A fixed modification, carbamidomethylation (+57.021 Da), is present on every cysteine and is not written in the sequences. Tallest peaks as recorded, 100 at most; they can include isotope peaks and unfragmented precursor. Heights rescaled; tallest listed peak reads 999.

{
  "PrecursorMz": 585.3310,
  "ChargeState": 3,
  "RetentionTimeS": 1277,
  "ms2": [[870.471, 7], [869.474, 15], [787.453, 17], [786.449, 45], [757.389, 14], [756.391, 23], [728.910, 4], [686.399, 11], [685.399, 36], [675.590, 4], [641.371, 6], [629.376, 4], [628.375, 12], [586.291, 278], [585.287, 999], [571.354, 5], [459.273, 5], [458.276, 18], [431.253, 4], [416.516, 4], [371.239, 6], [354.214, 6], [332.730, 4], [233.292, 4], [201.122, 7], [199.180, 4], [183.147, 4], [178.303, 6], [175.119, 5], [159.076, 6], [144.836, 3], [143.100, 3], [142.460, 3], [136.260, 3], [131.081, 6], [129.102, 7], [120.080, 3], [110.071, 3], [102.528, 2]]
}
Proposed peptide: SAAKSPVDIVTGGISPVR, 0.99
PTMs: none
Monoisotopic mass: 1752.9734 Da
Error: -1.3 ppm
Share of listed intensity explained: 16%
Protein: Lipopolysaccharide-responsive and beige-like anchor protein (Lrba, E9Q3Y4)
Observed mass: 1752.971 Da
Stretches of unproven order: S1-A2, A3-V7, P16-V17
Ion assignments:
ion	m/z
a2	131.081
b2	159.076
y1	175.119
internal-VT	201.122
y3-NH3	354.214
y3	371.239
y4	458.276
y5	571.354
y6	628.375
y6 13C	629.376
b7	641.371
y7	685.399
y7 13C	686.399
b8	756.391
b8 13C	757.389
y8	786.449
y8 13C	787.453
b9	869.474
b9 13C	870.471

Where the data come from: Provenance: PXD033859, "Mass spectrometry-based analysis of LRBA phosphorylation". In terms of species, the sample is from Mus musculus. Recorded for this sample: strain: HEK293T; extract: trypsin digest. The proteins were cleaved with trypsin. Instrument of acquisition: Orbitrap Fusion Lumos.